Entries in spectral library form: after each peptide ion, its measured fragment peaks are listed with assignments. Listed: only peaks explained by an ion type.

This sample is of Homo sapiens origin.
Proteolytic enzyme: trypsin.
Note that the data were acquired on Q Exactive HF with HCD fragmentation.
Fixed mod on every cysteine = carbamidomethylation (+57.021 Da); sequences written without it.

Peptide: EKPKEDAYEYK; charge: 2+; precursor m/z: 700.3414
• 129.102; 1000 = y1-H2O
• 130.087; 95 = y1-NH3
• 136.076; 103 = immonium Y
• 147.113; 243 = y1
• 240.134; 609 = b2-H2O
• 258.145; 40 = b2
• 310.176; 287 = y2
• 373.173; 49 = internal-KED
• 421.208; 38 = y3-H2O
• 439.222; 39 = y3
• 523.247; 91 = y8²⁺
• 571.772; 589 = y9²⁺
• 602.274; 39 = y4
• 635.822; 77 = y10²⁺
• 636.325; 95 = y10²⁺ iso1
• 673.325; 106 = y5
• 691.338; 606 = precursor-H2O²⁺
• 691.830; 448 = precursor-NH3²⁺
• 704.327; 111 = internal-PKEDAY
• 788.340; 80 = y6
• 917.387; 228 = y7
• 961.466; 44 = b8
• 1045.481; 129 = y8
• 1072.504; 93 = b9-H2O
• 1073.492; 38 = b9-NH3
• 1090.503; 114 = b9
• 1124.530; 59 = y9-H2O
• 1142.538; 914 = y9
Confidence: confident